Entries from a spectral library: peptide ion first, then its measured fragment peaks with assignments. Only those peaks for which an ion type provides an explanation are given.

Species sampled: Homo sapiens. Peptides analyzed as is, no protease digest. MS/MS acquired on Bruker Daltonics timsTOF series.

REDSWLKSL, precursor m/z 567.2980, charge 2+
347.225 | 53 (y3+)
401.170 | 95 (b3+)
458.237 | 23 (b7++)
488.198 | 23 (b4+)
558.292 | 141 (precursor-H2O++)
646.291 | 161 (a5+)
674.280 | 251 (b5+)
759.375 | 432 (a6+)
787.367 | 854 (b6+)
831.423 | 40 (y7-NH3+)
915.460 | 190 (b7+)
984.477 | 112 (b8-H2O+)
1002.492 | 203 (b8+)
1133.585 | 1000 (precursor+)
Chance of being right: 99%

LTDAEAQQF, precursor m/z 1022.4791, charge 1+
493.235 | 674 (y4+)
512.235 | 923 (b5-H2O+)
601.274 | 847 (b6+)
622.266 | 238 (y5+)
701.331 | 404 (a7+)
711.336 | 739 (b7-H2O+)
729.335 | 1000 (b7+)
840.369 | 357 (b8-NH3+)
857.399 | 258 (b8+)
Chance of being right: 99%

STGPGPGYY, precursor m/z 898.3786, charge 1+
375.162 | 50 (GPGY internal)
382.166 | 48 (b5-H2O+)
400.185 | 50 (b5+)
472.210 | 88 (PGPGY internal)
479.230 | 69 (b6-H2O+)
497.231 | 37 (b6+)
499.215 | 351 (y4+)
536.236 | 132 (b7-H2O+)
537.246 | 62 (b7-H2O+ M+1)
556.238 | 65 (y5+)
653.289 | 880 (y6+)
689.327 | 70 (a8+)
710.306 | 1000 (y7+)
717.315 | 264 (b8+)
811.359 | 58 (y8+)
880.372 | 302 (precursor-H2O+)
Chance of being right: 90%

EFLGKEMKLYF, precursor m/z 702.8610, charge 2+
249.118 | 88 (a2+)
277.116 | 31 (b2+)
329.144 | 72 (y2+)
390.201 | 29 (b3+)
446.200 | 29 (GKEM internal)
482.263 | 41 (b8++)
529.777 | 82 (b9-H2O++)
538.790 | 87 (b9++)
564.806 | 44 (y9++)
570.329 | 77 (y4+)
611.820 | 31 (b10-NH3++)
629.336 | 30 (y10-H2O++)
638.341 | 102 (y10++)
830.427 | 37 (y6+)
835.403 | 136 (b7+)
945.483 | 69 (b8-H2O+)
958.486 | 77 (y7+)
963.510 | 245 (b8+)
997.494 | 30 (y8-H2O+)
1015.524 | 312 (y8+)
1058.562 | 133 (b9-H2O+)
1076.588 | 203 (b9+)
1077.574 | 32 (b9+ M+1)
1128.601 | 224 (y9+)
1221.657 | 77 (b10-H2O+)
1239.621 | 318 (b10+)
1404.720 | 1000 (precursor+)
Chance of being right: 99%

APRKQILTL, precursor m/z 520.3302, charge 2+
233.148 | 51 (y2+)
325.201 | 87 (b3+)
453.289 | 61 (b4+)
553.349 | 84 (a5+)
581.345 | 282 (b5+)
666.433 | 402 (a6+)
677.406 | 97 (b6-NH3+)
694.429 | 488 (b6+)
715.455 | 34 (y6+)
736.474 | 46 (PRKQIL internal)
779.521 | 519 (a7+)
807.515 | 590 (b7+)
871.555 | 34 (y7+)
890.536 | 109 (b8-H2O+)
908.564 | 266 (b8+)
968.623 | 32 (y8+)
1039.648 | 1000 (precursor+)
1040.634 | 265 (precursor+ M+1)
Chance of being right: 99%